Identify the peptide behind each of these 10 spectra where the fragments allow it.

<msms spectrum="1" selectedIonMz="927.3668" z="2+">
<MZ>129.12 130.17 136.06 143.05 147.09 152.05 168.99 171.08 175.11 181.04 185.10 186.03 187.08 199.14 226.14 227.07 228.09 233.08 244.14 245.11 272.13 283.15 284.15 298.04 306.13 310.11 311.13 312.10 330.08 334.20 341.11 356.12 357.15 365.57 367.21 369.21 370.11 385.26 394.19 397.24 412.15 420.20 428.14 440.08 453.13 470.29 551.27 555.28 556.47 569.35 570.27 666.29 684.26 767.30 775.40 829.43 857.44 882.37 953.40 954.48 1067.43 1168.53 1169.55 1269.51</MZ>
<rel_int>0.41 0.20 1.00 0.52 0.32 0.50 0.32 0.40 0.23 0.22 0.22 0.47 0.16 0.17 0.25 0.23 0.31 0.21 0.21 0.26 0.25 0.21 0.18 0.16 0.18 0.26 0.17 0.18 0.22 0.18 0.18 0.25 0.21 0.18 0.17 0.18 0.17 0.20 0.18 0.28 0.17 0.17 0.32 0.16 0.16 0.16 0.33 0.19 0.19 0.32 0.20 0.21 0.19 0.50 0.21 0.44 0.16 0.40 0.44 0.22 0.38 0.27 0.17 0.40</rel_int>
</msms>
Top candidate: GLGQMTTNADT[Phospho]DGDSYK
Confidence: firm, 98%
Mods: phosphorylation on T11 | Error: +0.2 ppm | Bond coverage: 8 of 16 | Organism: Mus musculus
Peaks accounted for:
m/z 129.12: y1-H2O
m/z 136.06: imm Y
m/z 143.05: a2
m/z 147.09: y1
m/z 171.08: b2
m/z 228.09: b3
m/z 310.11: y2
m/z 356.12: b4
m/z 397.24: y3
m/z 470.29: b5-NH3
m/z 569.35: y5
m/z 666.29: y6-H2O
m/z 684.26: y6
m/z 767.30: y7-H3PO4
m/z 775.40: a8
m/z 857.44: b9-NH3
m/z 882.37: y8-H3PO4
m/z 953.40: y9-H3PO4
m/z 954.48: y9-H3PO4 iso1
m/z 1067.43: y10-H3PO4
m/z 1168.53: y11-H3PO4
m/z 1169.55: y11-H3PO4 iso1
m/z 1269.51: y12-H3PO4

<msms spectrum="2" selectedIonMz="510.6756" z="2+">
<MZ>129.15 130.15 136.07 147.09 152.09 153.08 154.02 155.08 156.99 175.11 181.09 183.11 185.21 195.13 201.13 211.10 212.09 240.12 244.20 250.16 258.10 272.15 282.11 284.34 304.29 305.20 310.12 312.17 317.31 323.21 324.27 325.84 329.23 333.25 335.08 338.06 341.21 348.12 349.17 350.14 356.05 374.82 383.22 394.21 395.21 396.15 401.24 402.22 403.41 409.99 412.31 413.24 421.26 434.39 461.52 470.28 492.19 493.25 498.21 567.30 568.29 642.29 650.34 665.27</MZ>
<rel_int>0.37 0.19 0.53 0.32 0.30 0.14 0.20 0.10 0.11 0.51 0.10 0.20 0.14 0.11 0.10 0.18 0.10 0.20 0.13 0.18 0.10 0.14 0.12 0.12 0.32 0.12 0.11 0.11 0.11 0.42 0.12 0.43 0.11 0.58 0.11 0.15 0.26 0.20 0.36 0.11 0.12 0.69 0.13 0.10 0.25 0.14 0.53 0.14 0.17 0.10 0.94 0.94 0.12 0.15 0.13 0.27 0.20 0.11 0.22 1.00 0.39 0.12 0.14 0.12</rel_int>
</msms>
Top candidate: SS[Phospho]TPS[Phospho]PER
Confidence: speculative, 35%
Also possible: S[Phospho]STPS[Phospho]PER [speculative, 35%]; SST[Phospho]PS[Phospho]PER [speculative, 25%]
Organism: Mus musculus
Peaks accounted for under the best match:
m/z 175.11: y1
m/z 258.10: b3-H3PO4
m/z 304.29: y2
m/z 333.25: y5++
m/z 338.06: b3-H2O
m/z 356.05: b3
m/z 401.24: y3
m/z 402.22: y3 iso1
m/z 470.28: y4-H3PO4
m/z 567.30: y5-H3PO4
m/z 568.29: y4
m/z 665.27: y5

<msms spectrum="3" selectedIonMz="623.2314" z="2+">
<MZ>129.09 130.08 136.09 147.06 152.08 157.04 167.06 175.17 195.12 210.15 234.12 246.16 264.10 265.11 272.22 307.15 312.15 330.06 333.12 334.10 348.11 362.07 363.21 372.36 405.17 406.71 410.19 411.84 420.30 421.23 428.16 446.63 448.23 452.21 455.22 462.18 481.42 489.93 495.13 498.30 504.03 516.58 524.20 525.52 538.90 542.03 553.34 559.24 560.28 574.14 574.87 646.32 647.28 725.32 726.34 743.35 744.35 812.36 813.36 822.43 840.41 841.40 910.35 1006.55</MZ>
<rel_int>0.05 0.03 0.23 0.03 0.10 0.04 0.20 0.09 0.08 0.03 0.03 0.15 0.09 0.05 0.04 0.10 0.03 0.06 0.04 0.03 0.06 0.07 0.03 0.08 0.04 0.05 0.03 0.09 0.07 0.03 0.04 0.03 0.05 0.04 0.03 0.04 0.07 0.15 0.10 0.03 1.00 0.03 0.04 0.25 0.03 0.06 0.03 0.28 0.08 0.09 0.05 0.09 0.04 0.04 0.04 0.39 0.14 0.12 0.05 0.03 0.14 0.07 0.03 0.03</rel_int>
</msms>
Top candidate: AS[Phospho]PS[Phospho]PSPSEAR
Confidence: firm, 99%
Mods: phosphorylation on S2 and phosphorylation on S4 | Error: +0.5 ppm | Bond coverage: 8 of 10 | Organism: Mus musculus
Peaks accounted for:
m/z 157.04: y1-H2O
m/z 175.17: y1
m/z 246.16: y2
m/z 372.36: y7++
m/z 405.17: b4-H3PO4
m/z 406.71: y8-H3PO4++
m/z 462.18: y4
m/z 504.03: y9++
m/z 559.24: y5
m/z 560.28: y5 iso1
m/z 574.14: parent-H3PO4++
m/z 646.32: y6
m/z 647.28: y6 iso1
m/z 725.32: y7-H2O
m/z 743.35: y7
m/z 744.35: y7 iso1
m/z 812.36: y8-H3PO4
m/z 813.36: y8-H3PO4 iso1
m/z 910.35: y8

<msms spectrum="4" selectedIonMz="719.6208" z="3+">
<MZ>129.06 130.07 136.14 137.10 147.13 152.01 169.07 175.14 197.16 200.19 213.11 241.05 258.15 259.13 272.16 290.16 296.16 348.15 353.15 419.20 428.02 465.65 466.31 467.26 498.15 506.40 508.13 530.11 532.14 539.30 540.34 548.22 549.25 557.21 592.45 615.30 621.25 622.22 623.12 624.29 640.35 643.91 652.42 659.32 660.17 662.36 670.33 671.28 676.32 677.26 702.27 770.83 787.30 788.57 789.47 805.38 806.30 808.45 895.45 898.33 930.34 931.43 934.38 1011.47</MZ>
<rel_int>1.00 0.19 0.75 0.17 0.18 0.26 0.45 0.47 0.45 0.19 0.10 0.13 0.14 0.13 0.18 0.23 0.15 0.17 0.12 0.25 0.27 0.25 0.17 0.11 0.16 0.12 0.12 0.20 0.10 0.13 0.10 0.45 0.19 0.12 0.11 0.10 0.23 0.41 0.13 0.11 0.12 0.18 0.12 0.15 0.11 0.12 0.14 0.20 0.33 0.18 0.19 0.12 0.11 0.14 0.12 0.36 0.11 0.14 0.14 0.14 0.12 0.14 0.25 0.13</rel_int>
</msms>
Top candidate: AKPVVS[Phospho]DDDSEEEQEEDR
Confidence: fair, 75%
Also possible: AKPVVSDDDS[Phospho]EEEQEEDR [speculative, 25%]
Organism: Mus musculus
Peaks accounted for under the best match:
m/z 175.14: y1
m/z 200.19: b2
m/z 272.16: y2-H2O
m/z 290.16: y2
m/z 419.20: y3
m/z 548.22: y4
m/z 549.25: y4 iso1
m/z 659.32: y5-NH3
m/z 662.36: b6
m/z 676.32: y5
m/z 677.26: y5 iso1
m/z 787.30: y6-H2O
m/z 805.38: y6
m/z 806.30: y6 iso1
m/z 934.38: y7

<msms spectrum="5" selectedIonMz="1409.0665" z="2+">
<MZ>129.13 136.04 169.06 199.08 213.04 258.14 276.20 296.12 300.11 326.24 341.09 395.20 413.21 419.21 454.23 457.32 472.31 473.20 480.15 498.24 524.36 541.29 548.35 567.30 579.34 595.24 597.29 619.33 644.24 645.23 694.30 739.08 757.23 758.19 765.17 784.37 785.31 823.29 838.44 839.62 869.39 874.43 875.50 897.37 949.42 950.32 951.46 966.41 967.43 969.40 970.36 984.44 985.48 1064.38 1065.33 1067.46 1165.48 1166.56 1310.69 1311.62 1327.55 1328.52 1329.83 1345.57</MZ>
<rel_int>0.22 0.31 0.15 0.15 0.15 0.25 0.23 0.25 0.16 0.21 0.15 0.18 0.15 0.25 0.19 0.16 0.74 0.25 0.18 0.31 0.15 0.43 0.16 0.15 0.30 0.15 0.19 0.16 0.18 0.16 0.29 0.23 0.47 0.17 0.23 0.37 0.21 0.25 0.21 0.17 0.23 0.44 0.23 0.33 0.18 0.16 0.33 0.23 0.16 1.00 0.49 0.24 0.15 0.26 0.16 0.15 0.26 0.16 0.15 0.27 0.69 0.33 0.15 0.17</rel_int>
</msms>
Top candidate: DENERAS[Phospho]LSPMDEPVPDSES[Phospho]PVEK
Confidence: tentative, 55%
Also possible: DENERASLS[Phospho]PMDEPVPDSES[Phospho]PVEK [speculative, 35%]
Organism: Mus musculus
Peaks accounted for under the best match:
m/z 129.13: y1-H2O
m/z 258.14: y2-H2O
m/z 276.20: y2
m/z 341.09: b3-H2O
m/z 454.23: y4-H2O
m/z 472.31: y4
m/z 473.20: y4 iso1
m/z 541.29: y5-H3PO4
m/z 644.24: b5
m/z 757.23: y7-H3PO4
m/z 758.19: y7-H3PO4 iso1
m/z 784.37: b7-H3PO4
m/z 785.31: b7-H3PO4 iso1
m/z 897.37: b8-H3PO4
m/z 969.40: y9-H3PO4
m/z 984.44: b9-H3PO4
m/z 985.48: b9-H3PO4 iso1
m/z 1064.38: b9-H2O
m/z 1067.46: y9
m/z 1165.48: y11-H3PO4 or y20++
m/z 1310.69: b11
m/z 1327.55: b12-H3PO4
m/z 1328.52: b12-H3PO4 iso1

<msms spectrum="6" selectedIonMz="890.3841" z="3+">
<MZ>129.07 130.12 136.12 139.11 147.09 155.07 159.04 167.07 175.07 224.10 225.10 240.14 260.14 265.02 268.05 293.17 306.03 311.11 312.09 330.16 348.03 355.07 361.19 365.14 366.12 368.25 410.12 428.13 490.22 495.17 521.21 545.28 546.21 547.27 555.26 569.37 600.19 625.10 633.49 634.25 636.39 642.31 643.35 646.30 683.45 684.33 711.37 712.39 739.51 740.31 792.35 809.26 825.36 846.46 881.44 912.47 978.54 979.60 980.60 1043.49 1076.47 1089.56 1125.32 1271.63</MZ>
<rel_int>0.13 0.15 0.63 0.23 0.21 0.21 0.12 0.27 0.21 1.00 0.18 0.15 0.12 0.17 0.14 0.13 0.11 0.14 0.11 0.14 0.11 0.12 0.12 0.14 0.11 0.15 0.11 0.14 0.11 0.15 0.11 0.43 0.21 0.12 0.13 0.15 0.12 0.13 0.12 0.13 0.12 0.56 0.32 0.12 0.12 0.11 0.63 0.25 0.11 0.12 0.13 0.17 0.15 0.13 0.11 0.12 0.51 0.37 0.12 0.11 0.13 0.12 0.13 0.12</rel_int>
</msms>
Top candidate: no peptide assigned

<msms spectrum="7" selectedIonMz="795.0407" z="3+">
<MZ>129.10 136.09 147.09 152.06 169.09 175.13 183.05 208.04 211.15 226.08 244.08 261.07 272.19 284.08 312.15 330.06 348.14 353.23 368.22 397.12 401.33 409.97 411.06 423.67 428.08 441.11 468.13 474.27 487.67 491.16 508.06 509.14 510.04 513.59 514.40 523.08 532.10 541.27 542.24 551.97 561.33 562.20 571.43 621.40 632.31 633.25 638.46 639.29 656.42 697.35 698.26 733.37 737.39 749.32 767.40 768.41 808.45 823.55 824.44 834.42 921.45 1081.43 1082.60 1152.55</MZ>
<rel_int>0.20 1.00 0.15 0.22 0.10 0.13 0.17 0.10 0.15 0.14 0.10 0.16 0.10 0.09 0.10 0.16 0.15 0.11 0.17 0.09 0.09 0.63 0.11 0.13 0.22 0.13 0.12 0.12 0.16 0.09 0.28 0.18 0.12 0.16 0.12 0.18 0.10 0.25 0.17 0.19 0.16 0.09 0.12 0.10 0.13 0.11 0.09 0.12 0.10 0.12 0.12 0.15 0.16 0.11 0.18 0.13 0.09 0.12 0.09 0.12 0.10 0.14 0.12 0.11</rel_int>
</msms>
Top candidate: LPVSVDSS[Phospho]PPTAGSSSTTASNVNK
Confidence: tentative, 60%
Also possible: LPVSVDSSPPT[Phospho]AGSSSTTASNVNK [speculative, 20%]; LPVSVDS[Phospho]SPPTAGSSSTTASNVNK [speculative, 5%]
Organism: Mus musculus
Peaks accounted for under the best match:
m/z 129.10: y1-H2O
m/z 147.09: y1
m/z 183.05: a2
m/z 211.15: b2
m/z 244.08: y2-NH3
m/z 261.07: y2
m/z 474.27: y4
m/z 561.33: y5
m/z 632.31: y6
m/z 639.29: b14-H3PO4++
m/z 733.37: y7
m/z 767.40: b8-H3PO4
m/z 834.42: y8
m/z 921.45: y9
m/z 1152.55: y12

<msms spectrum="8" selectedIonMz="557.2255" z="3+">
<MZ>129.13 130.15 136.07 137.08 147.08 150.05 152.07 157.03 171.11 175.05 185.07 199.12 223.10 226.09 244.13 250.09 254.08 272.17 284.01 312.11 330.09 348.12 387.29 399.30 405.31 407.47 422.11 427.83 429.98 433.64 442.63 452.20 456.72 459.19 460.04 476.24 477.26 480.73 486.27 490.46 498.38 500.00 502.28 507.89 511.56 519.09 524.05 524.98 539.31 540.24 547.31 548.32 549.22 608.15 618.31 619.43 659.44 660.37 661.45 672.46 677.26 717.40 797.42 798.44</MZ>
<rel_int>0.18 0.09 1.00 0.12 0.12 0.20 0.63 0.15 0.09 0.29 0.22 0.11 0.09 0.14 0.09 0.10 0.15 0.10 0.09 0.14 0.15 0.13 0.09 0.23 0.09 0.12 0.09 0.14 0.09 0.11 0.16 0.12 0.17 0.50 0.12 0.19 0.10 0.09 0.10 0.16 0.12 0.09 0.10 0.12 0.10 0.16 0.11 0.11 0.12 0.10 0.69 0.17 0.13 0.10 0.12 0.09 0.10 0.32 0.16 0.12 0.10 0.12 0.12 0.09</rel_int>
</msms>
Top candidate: SPS[Phospho]ES[Phospho]PQHIAATER
Confidence: fair, 75%
Also possible: S[Phospho]PSES[Phospho]PQHIAATER [speculative, 20%]
Organism: Mus musculus
Peaks accounted for under the best match:
m/z 175.05: y1
m/z 185.07: b2
m/z 254.08: b3-H3PO4
m/z 399.30: y7++
m/z 405.31: y3
m/z 456.72: b8-H3PO4++
m/z 459.19: y4-NH3
m/z 460.04: y4-NH3 iso1
m/z 476.24: y4
m/z 547.31: y5
m/z 548.32: y5 iso1
m/z 660.37: y6
m/z 661.45: y6 iso1
m/z 797.42: y7

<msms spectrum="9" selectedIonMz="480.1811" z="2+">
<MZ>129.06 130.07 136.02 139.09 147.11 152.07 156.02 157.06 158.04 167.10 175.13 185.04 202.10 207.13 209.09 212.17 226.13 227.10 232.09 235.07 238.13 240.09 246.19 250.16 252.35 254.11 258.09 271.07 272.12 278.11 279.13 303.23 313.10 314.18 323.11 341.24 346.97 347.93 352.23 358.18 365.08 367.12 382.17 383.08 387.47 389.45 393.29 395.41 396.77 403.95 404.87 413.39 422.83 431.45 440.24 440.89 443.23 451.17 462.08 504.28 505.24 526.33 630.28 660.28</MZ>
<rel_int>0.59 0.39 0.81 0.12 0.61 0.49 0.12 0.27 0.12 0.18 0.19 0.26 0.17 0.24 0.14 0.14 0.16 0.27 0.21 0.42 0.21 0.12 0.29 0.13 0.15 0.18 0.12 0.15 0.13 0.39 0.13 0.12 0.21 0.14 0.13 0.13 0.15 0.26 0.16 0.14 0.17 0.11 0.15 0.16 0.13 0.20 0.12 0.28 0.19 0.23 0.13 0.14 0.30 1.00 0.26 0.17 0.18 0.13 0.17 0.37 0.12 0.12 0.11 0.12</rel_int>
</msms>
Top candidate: SNSS[Phospho]PEMK
Confidence: fair, 70%
Also possible: SNS[Phospho]SPEMK [speculative, 25%]
Organism: Mus musculus
Peaks accounted for under the best match:
m/z 129.06: y1-H2O
m/z 147.11: y1
m/z 185.04: b2-NH3
m/z 202.10: b2
m/z 271.07: b3-H2O
m/z 278.11: y2
m/z 358.18: b4-H3PO4
m/z 431.45: parent-H3PO4++
m/z 504.28: y4
m/z 505.24: y4 iso1
m/z 660.28: y6-H3PO4

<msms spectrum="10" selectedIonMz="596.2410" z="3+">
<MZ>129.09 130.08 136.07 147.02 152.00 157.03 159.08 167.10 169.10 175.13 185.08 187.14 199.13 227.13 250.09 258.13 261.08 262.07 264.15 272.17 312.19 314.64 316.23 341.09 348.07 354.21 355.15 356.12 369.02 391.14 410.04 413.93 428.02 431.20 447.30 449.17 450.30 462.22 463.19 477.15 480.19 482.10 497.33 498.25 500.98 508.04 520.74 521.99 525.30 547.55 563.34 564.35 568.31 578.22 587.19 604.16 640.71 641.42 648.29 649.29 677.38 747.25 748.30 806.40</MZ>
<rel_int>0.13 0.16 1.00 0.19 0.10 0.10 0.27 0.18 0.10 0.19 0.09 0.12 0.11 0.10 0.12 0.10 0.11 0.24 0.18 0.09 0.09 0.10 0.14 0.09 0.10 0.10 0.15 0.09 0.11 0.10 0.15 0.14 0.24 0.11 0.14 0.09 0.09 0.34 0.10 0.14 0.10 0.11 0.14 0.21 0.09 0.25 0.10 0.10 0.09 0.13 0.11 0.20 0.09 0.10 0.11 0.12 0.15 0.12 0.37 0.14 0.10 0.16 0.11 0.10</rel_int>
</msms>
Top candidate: STS[Phospho]PPPS[Phospho]PEVWAESR
Confidence: fair, 65%
Also possible: S[Phospho]TSPPPS[Phospho]PEVWAESR [speculative, 20%]; ST[Phospho]SPPPS[Phospho]PEVWAESR [speculative, 15%]
Organism: Mus musculus
Peaks accounted for under the best match:
m/z 159.08: imm W
m/z 175.13: y1
m/z 258.13: b3-H3PO4
m/z 262.07: y2
m/z 355.15: b4-H3PO4
m/z 391.14: y3
m/z 462.22: y4
m/z 463.19: y4 iso1
m/z 520.74: b9++
m/z 648.29: y5
m/z 649.29: y5 iso1

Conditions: Sample origin: Mus musculus. Measurements were performed with Orbitrap Fusion Lumos as the instrument. Fragments were measured at unit resolution, so match them within 0.5 m/z.